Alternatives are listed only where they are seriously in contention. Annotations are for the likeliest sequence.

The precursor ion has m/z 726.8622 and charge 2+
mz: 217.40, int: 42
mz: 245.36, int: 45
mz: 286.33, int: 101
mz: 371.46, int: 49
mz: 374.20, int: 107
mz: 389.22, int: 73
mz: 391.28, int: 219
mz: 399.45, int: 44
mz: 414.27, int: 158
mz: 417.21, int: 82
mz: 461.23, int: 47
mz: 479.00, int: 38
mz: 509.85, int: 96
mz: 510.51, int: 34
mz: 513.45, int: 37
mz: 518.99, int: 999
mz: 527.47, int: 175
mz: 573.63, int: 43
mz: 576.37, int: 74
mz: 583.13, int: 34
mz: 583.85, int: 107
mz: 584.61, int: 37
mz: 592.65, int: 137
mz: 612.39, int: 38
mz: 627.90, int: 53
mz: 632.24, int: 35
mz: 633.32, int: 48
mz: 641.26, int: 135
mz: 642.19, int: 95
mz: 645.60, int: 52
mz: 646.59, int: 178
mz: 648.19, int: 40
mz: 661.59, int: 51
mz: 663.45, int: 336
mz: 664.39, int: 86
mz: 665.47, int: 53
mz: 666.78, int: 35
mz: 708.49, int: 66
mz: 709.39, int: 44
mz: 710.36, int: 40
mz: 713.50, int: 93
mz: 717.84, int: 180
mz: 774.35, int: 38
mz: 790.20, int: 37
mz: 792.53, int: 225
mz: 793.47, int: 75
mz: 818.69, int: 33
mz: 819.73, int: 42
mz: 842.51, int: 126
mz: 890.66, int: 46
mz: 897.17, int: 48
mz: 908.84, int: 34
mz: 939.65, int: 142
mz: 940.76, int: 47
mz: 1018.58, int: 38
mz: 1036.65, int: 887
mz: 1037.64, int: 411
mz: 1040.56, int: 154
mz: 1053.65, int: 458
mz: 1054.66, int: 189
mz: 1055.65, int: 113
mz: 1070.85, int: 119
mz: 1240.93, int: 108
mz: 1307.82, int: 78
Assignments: 374.20 = y3-NH3, 389.22 = a4, 391.28 = y3, 417.21 = b4, 509.85 = y9-H2O++, 518.99 = y9++, 576.37 = y5, 592.65 = y10++, 627.90 = y11++, 663.45 = y6, 664.39 = y6 M+1, 717.84 = parent-H2O++, 792.53 = y7, 793.47 = y7 M+1, 939.65 = y8, 940.76 = y8 M+1, 1018.58 = y9-H2O, 1036.65 = y9, 1037.64 = y9 M+1
Rank 1: [Ammonia-loss]-QSAFPFESGKPFK (confident, 99%)
Modified residues: ammonia loss on the N-terminus | Monoisotopic mass: 1451.7085 Da | Mass error: +0.9 ppm | Cleavages seen: 8 of 12 | Species: Mus musculus | Observed mass: 1451.710 Da | Order not fixed by the main ion series: Q1-S2, G9-K10, P11-K13

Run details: Organism(s): Mus musculus. Conditions of this sample: strain: 4T1; material: extracellular vesicles; treatment: vehicle (cremophor); time: 72 h; medium: EV-depleted medium with 5% FBS. Instrument for these spectra: LTQ Orbitrap Elite. Fragment tolerance: 0.5 m/z.